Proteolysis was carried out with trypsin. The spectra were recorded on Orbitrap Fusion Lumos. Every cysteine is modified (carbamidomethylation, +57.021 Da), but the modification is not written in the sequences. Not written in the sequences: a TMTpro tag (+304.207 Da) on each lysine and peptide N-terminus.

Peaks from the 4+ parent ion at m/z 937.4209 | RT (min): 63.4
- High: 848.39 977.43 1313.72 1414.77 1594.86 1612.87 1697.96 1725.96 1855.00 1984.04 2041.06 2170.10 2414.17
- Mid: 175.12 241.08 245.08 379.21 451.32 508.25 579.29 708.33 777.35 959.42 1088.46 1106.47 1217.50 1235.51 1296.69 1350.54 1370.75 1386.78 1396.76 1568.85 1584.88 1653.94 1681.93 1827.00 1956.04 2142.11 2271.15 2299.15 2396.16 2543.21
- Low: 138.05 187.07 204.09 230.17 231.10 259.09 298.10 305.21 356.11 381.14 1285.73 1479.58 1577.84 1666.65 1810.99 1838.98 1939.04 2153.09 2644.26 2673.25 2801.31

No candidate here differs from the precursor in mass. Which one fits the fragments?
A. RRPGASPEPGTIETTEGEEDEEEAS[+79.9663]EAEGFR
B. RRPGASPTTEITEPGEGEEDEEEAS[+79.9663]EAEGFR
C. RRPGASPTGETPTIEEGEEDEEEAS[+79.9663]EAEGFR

C fits best.

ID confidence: almost certain
Interpreted peaks:
175.12,y(1)
187.07,GE internal
231.10,ET internal
241.08,EE-H2O internal
245.08,ED internal
259.09,EE internal
305.21,whole tag
379.21,y(3)
508.25,y(4)
579.29,y(5)
708.33,y(6)
777.35,y(7)-H3PO4
848.39,y(8)-H3PO4
977.43,y(9)-H3PO4
1106.47,y(10)-H3PO4
1235.51,y(11)-H3PO4
1285.73,a(10)
1296.69,b(10)-NH3
1313.72,b(10)
1350.54,y(12)-H3PO4
1386.78,a(11)
1396.76,b(11)-H2O
1414.77,b(11)
1479.58,y(13)-H3PO4
1584.88,a(13)
1594.86,b(13)-H2O
1612.87,b(13)
1697.96,a(14)
1725.96,b(14)
1827.00,a(15)
1855.00,b(15)
1956.04,a(16)
1984.04,b(16)
2041.06,b(17)
2142.11,a(18)
2153.09,b(18)-NH3
2170.10,b(18)
2271.15,a(19)
2299.15,b(19)
2396.16,b(20)-H2O
2414.17,b(20)
2543.21,b(21)
2801.31,b(23)